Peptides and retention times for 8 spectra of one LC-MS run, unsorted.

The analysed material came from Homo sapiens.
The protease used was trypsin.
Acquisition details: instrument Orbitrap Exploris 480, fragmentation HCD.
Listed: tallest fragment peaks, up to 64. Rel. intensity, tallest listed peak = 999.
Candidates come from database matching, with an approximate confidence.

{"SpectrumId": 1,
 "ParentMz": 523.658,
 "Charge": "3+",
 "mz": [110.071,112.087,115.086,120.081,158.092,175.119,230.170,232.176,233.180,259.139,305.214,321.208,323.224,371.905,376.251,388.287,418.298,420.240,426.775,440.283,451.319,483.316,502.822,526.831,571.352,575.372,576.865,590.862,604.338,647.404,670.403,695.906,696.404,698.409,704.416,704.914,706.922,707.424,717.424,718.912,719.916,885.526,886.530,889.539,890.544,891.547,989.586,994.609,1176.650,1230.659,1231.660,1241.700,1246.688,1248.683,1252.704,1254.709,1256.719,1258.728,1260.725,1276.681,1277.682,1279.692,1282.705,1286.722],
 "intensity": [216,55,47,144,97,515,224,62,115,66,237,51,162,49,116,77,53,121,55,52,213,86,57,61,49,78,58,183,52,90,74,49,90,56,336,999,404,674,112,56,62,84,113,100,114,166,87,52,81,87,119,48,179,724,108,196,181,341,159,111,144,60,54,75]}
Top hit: [TMTpro]-DK[TMTpro]ISQLTR
Confidence: 99%
Ion assignments:
| m/z | ion |
|---|---|
| 175.119 | y1 |
| 604.338 | y5 |
| 717.424 | y6 |
| 575.372 | y7^2 |
| 420.240 | b1 |
| 426.775 | b2^2 |
| 483.316 | b3^2 |
| 526.831 | b4^2 |
| 590.862 | b5^2 |
| 647.404 | b6^2 |
| 158.092 | y1-NH3 |
| 259.139 | y2-NH3 |
| 112.087 | R-NH3 immonium |
| 305.214 | tag ion |
RT: 52.0 min

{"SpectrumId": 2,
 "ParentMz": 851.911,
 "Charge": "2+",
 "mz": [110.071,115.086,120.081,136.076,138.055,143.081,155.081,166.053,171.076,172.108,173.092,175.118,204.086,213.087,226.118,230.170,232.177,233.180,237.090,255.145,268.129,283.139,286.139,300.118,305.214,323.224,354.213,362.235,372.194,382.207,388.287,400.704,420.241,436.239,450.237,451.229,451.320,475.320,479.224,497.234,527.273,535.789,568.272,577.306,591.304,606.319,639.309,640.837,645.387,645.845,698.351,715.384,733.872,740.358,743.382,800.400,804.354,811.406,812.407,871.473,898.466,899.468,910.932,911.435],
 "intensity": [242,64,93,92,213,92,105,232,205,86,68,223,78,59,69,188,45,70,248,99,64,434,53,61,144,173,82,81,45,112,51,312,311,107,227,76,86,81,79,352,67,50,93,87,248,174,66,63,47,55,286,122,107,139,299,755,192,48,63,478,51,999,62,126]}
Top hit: [TMTpro]-DWHGVPGQVDAAM[Oxidation]
Confidence: 99%
Ion assignments:
| m/z | ion |
|---|---|
| 166.053 | y1 |
| 237.090 | y2 |
| 804.354 | y8 |
| 420.241 | b1 |
| 606.319 | b2 |
| 743.382 | b3 |
| 800.400 | b4 |
| 899.468 | b5 |
| 527.273 | b7^2 |
| 591.304 | b8^2 |
| 640.837 | b9^2 |
| 698.351 | b10^2 |
| 733.872 | b11^2 |
| 173.092 | y2-CH4SO |
| 740.358 | y8-CH4SO |
| 715.384 | a3 |
| 871.473 | a5 |
| 115.086 | int AA-CO |
| 143.081 | int AA |
| 155.081 | int PG |
| 283.139 | int PGQ |
| 286.139 | int VDA |
| 382.207 | int VPGQ |
| 497.234 | int PGQVD |
| 568.272 | int PGQVDA |
| 110.071 | H immonium |
| 305.214 | tag ion |
RT: 63.8 min

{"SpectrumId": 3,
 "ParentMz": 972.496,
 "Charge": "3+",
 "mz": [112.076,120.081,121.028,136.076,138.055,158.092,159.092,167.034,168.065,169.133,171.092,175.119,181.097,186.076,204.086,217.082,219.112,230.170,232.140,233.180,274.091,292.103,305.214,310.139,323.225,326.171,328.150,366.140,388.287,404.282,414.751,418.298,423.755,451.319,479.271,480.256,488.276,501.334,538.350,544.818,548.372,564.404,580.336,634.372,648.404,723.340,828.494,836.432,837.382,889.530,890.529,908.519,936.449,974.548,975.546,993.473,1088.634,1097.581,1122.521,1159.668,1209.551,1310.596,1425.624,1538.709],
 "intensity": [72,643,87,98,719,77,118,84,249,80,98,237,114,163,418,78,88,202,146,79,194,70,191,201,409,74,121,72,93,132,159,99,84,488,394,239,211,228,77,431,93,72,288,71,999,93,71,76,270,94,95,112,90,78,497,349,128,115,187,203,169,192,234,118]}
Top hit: [TMTpro]-PVFPTELAFALDTSEGVNQDTFGR
Confidence: 99%
Ion assignments:
| m/z | ion |
|---|---|
| 175.119 | y1 |
| 232.140 | y2 |
| 480.256 | y4 |
| 723.340 | y6 |
| 837.382 | y7 |
| 936.449 | y8 |
| 993.473 | y9 |
| 1122.521 | y10 |
| 1209.551 | y11 |
| 1310.596 | y12 |
| 1425.624 | y13 |
| 1538.709 | y14 |
| 501.334 | b2 |
| 648.404 | b3 |
| 975.546 | b6 |
| 1088.634 | b7 |
| 1159.668 | b8 |
| 158.092 | y1-NH3 |
| 828.494 | b5-H2O |
| 217.082 | int DT |
| 219.112 | int AF |
| 310.139 | int PTE-H2O |
| 328.150 | int PTE |
| 120.081 | F immonium |
| 305.214 | tag ion |
RT: 105.1 min

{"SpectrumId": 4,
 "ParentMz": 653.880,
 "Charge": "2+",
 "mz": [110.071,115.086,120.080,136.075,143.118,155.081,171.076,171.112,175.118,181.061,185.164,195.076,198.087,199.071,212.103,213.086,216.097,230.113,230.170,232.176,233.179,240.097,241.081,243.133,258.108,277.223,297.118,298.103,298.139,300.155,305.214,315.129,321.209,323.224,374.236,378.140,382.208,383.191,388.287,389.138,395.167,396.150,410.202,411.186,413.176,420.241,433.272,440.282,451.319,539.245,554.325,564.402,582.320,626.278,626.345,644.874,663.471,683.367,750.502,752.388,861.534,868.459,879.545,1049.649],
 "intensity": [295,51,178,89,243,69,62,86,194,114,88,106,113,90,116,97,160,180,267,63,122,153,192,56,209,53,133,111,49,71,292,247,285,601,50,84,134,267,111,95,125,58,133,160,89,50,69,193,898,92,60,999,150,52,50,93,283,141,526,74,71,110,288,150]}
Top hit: QEGLESVLK[TMTpro]
Confidence: 99%
Ion assignments:
| m/z | ion |
|---|---|
| 451.319 | y1 |
| 564.402 | y2 |
| 663.471 | y3 |
| 750.502 | y4 |
| 879.545 | y5 |
| 1049.649 | y7 |
| 258.108 | b2 |
| 315.129 | b3 |
| 861.534 | y5-H2O |
| 240.097 | b2-H2O |
| 241.081 | b2-NH3 |
| 297.118 | b3-H2O |
| 298.103 | b3-NH3 |
| 410.202 | b4-H2O |
| 411.186 | b4-NH3 |
| 539.245 | b5-H2O |
| 626.278 | b6-H2O |
| 230.113 | a2 |
| 644.874 | p-H2O^2 |
| 143.118 | int GL-CO |
| 171.112 | int GL |
| 243.133 | int LE |
| 300.155 | int EGL |
| 305.214 | tag ion |
RT: 67.5 min

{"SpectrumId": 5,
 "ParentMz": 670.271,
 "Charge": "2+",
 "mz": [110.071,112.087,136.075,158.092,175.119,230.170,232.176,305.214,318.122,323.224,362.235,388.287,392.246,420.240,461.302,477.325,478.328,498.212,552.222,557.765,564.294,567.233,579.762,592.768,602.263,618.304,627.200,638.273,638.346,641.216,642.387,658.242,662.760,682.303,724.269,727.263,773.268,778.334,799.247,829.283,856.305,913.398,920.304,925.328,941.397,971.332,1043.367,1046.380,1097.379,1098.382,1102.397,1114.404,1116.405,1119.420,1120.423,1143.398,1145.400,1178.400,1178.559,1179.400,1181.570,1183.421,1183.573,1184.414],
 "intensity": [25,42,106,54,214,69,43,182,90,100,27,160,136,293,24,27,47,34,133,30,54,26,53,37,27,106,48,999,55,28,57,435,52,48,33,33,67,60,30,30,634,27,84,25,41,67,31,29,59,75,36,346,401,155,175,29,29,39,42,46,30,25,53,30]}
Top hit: [TMTpro]-N[Deamidated]M[Oxidation]DC[Carbamidomethyl]YC[Carbamidomethyl]R
Confidence: 99%
Ion assignments:
| m/z | ion |
|---|---|
| 175.119 | y1 |
| 498.212 | y3 |
| 658.242 | y4 |
| 773.268 | y5 |
| 920.304 | y6 |
| 420.240 | b1 |
| 682.303 | b3 |
| 158.092 | y1-NH3 |
| 318.122 | y2-NH3 |
| 641.216 | y4-NH3 |
| 856.305 | y6-CH4SO |
| 618.304 | b3-CH4SO |
| 778.334 | b4-CH4SO |
| 941.397 | b5-CH4SO |
| 392.246 | a1 |
| 638.273 | p-CH4SO^2 |
| 112.087 | R-NH3 immonium |
| 136.075 | Y immonium |
| 305.214 | tag ion |
RT: 27.6 min

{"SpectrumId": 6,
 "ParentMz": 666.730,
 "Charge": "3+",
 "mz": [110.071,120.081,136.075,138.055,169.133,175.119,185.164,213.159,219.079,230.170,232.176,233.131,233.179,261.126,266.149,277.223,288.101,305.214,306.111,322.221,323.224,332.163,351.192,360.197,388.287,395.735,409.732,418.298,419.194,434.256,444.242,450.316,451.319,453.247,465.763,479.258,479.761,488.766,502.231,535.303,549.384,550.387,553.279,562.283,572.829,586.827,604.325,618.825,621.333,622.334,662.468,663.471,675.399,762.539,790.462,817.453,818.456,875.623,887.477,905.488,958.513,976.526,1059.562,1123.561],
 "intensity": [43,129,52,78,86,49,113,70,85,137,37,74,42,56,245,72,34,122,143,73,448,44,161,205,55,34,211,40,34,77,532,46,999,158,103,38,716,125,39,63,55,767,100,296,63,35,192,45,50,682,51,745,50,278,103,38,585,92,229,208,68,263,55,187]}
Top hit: [TMTpro]-Q[Deamidated]TSPVSAM[Oxidation]LVLVK[TMTpro]
Confidence: 99%
Ion assignments:
| m/z | ion |
|---|---|
| 451.319 | y1 |
| 550.387 | y2 |
| 663.471 | y3 |
| 762.539 | y4 |
| 875.623 | y5 |
| 434.256 | b1 |
| 535.303 | b2 |
| 622.334 | b3 |
| 818.456 | b5 |
| 905.488 | b6 |
| 976.526 | b7 |
| 1123.561 | b8 |
| 604.325 | b3-H2O |
| 887.477 | b6-H2O |
| 958.513 | b7-H2O |
| 1059.562 | b8-CH4SO |
| 790.462 | a5 |
| 185.164 | int LV-CO |
| 213.159 | int LV |
| 219.079 | int AM[Oxidation] |
| 233.131 | int M[Oxidation]L-CO |
| 261.126 | int M[Oxidation]L |
| 288.101 | int SAM[Oxidation]-H2O |
| 306.111 | int SAM[Oxidation] |
| 332.163 | int AM[Oxidation]L |
| 360.197 | int M[Oxidation]LV |
| 419.194 | int SAM[Oxidation]L |
| 502.231 | int PVSAM[Oxidation] |
| 305.214 | tag ion |
RT: 88.9 min

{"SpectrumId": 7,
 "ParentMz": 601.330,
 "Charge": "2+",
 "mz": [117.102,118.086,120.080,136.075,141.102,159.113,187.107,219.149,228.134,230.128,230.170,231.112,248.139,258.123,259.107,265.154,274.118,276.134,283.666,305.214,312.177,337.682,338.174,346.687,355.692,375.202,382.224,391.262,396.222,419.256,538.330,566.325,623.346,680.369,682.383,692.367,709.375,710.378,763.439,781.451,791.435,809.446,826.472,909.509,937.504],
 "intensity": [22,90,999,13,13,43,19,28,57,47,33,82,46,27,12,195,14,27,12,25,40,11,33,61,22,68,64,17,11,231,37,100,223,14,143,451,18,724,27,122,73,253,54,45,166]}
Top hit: [TMTpro]-NFGSVQFV
Confidence: 99%
Ion assignments:
| m/z | ion |
|---|---|
| 118.086 | y1 |
| 265.154 | y2 |
| 419.256 | b1 |
| 566.325 | b2 |
| 623.346 | b3 |
| 710.378 | b4 |
| 809.446 | b5 |
| 937.504 | b6 |
| 375.202 | y3-H2O |
| 692.367 | b4-H2O |
| 791.435 | b5-H2O |
| 391.262 | a1 |
| 538.330 | a2 |
| 682.383 | a4 |
| 781.451 | a5 |
| 909.509 | a6 |
| 159.113 | int SV-CO |
| 187.107 | int SV |
| 228.134 | int VQ |
| 248.139 | int QF-CO |
| 276.134 | int QF |
| 120.080 | F immonium |
| 305.214 | tag ion |
RT: 95.3 min

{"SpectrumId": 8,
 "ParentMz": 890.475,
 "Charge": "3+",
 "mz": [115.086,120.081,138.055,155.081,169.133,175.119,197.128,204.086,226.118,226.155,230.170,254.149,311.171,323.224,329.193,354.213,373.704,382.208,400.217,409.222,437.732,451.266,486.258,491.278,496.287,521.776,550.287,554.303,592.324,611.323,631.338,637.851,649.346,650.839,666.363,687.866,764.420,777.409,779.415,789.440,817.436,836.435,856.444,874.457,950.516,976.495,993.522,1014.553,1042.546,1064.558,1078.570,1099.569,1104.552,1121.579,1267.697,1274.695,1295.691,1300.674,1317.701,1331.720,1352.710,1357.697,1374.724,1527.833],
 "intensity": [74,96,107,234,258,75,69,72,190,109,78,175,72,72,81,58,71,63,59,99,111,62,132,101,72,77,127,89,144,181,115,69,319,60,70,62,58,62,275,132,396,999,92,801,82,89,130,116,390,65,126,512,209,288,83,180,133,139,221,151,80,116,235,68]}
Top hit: [TMTpro]-GETGPAGPAGPVGPVGAR[Deamidated]GPAGPQGPR
Confidence: 90%
Ion assignments:
| m/z | ion |
|---|---|
| 175.119 | y1 |
| 329.193 | y3 |
| 554.303 | y5 |
| 611.323 | y6 |
| 779.415 | y8 |
| 836.435 | y9 |
| 993.522 | y10 |
| 1064.558 | y11 |
| 1121.579 | y12 |
| 1317.701 | y14 |
| 1374.724 | y15 |
| 687.866 | y15^2 |
| 491.278 | b2 |
| 592.324 | b3 |
| 649.346 | b4 |
| 817.436 | b6 |
| 874.457 | b7 |
| 1042.546 | b9 |
| 1099.569 | b10 |
| 1295.691 | b12 |
| 1352.710 | b13 |
| 976.495 | y10-NH3 |
| 1104.552 | y12-NH3 |
| 1300.674 | y14-NH3 |
| 650.839 | y14-NH3^2 |
| 1357.697 | y15-NH3 |
| 777.409 | y17-NH3^2 |
| 631.338 | b4-H2O |
| 856.444 | b7-H2O |
| 789.440 | a6 |
| 1014.553 | a9 |
| 1267.697 | a12 |
| 155.081 | int GP |
| 169.133 | int PV-CO |
| 197.128 | int PV |
| 226.118 | int PQ |
| 254.149 | int GPV |
| 311.171 | int GPVG |
RT: 63.2 min